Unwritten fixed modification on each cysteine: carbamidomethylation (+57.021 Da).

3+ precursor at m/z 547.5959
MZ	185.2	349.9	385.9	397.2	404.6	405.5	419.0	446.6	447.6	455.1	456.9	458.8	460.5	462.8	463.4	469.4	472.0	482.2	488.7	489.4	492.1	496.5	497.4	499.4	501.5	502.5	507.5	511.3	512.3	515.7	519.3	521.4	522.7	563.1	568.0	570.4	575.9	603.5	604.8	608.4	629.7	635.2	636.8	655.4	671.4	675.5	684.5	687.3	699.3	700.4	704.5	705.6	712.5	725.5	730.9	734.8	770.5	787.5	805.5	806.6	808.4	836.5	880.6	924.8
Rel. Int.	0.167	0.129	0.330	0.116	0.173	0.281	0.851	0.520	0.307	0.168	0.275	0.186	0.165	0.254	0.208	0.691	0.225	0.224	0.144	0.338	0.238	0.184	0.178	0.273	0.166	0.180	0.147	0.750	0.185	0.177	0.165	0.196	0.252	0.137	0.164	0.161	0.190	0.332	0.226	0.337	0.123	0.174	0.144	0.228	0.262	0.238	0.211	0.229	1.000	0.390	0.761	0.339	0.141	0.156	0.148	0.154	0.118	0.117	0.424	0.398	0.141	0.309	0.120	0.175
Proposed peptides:
* (+27.99)-RAPWCHTTNSQVR (0.75)
Measured neutral mass: 1639.766 Da
Fragment assignments: {"y4": 489.4, "y5 +N": 603.5, "y6 +T": 704.5, "y7 +T": 805.5, "y8^2 +H": 472.0, "b1 +(+27.99)-R": 185.2, "b5": 699.3, "b6 +H": 836.5, "b6^2": 419.0, "b7^2 +T": 469.4, "b9-18^2": 568.0, "b11-18^2": 675.5, "y8-18^2 or y11^3": 462.8, "b11^2 or y11-18^2": 684.5, "b5 isotope": 700.4, "y6 isotope": 705.6}

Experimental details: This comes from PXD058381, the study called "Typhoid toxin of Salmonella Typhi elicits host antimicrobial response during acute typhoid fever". In terms of species, the sample is from Homo sapiens. Conditions of this sample: material: blood plasma, immunodepleted of 14 abundant proteins. Proteins were cut into peptides with trypsin. Acquisition: CID on LTQ Orbitrap Elite. Fragment tolerance: 0.5 m/z.